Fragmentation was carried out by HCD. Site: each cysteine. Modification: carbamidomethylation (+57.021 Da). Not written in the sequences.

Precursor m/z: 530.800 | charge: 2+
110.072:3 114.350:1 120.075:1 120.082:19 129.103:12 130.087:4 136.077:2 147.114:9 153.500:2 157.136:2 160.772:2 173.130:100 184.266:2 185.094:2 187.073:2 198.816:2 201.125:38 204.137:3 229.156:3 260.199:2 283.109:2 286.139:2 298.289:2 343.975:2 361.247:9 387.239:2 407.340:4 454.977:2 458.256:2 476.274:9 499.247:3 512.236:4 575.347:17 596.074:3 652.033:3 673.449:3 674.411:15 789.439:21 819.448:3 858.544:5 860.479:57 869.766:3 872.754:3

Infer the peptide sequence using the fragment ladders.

Since the precursor at m/z 530.800 has charge 2+, its neutral mass is 1059.585 Da.

The y series goes from the C-terminus, and its starting value is water plus a proton (19.018):
y1 147.114: +128.096 = K
y2 260.199: +113.085 = L/I
y3 361.247: +101.048 = T
y4 476.274: +115.027 = D
y5 575.347: +99.073 = V
y6 674.411: +99.064 = V
y7 789.439: +115.028 = D
y8 860.479: +71.040 = A
Beyond the last y ion, up to the whole peptide (MH+): 200.11 = a gap, perhaps L/I + S, or T + V

That gives (200.11 Da)ADVVDTLK; these steps do not settle the rest. L = Leu or Ile.

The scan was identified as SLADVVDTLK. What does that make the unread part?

SL weighs 200.116, for the gap of 200.11.
Whole peptide: calculated 1059.581 Da, measured 1059.585.

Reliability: 0.99
Fragment assignments: y1-H2O (129.103), y1-NH3 (130.087), y1 (147.114), a2 (173.130), int(AD) (187.073), b2 (201.125), y2 (260.199), int(ADV) (286.139), y3 (361.247), y4 (476.274), y5 (575.347), y6 (674.411), y7 (789.439), y8 (860.479)